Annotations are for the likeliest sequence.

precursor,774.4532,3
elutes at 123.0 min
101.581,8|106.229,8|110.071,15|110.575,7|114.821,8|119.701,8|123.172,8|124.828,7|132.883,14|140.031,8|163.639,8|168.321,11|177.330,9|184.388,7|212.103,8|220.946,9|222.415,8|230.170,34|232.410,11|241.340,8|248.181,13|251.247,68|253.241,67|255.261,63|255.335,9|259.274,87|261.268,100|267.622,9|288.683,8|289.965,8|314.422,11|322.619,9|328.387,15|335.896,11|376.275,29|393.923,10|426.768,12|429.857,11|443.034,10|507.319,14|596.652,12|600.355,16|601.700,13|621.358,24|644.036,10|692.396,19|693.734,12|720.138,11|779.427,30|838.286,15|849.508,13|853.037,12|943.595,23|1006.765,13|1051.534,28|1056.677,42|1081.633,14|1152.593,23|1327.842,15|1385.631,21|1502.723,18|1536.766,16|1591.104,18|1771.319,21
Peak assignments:
ion	m/z
y1	376.28
y2	507.32
y3	621.36
y4	692.40
y5	779.43
y8	1051.53
y9	1152.59
b4	943.60
b5	1056.68
b8	1327.84
tag ion	230.17
Peptide call: [+229.1629]-NK[+229.1629]LELLTGSQSANMK[+229.1629]
Conf.: near certain, 99%
Precursor error: -0.7 ppm
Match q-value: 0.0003
Species: Mytilus galloprovincialis

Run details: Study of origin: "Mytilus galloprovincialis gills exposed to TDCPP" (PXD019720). Sample: Mytilus galloprovincialis. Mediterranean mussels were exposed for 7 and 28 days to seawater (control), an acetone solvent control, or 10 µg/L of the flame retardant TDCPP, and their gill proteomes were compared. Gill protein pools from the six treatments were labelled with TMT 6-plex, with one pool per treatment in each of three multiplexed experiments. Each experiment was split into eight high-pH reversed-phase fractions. Conditions of this sample: run type: fraction series; material: gills; mixed conditions: control, solvent control (acetone) and TDCPP 10 µg/L at 7 and 28 days; extract: high pH reversed-phase peptide fraction; fraction: fraction 8. The enzyme used for digestion was trypsin. The mass spectrometer used for acquisition was LTQ Orbitrap Elite.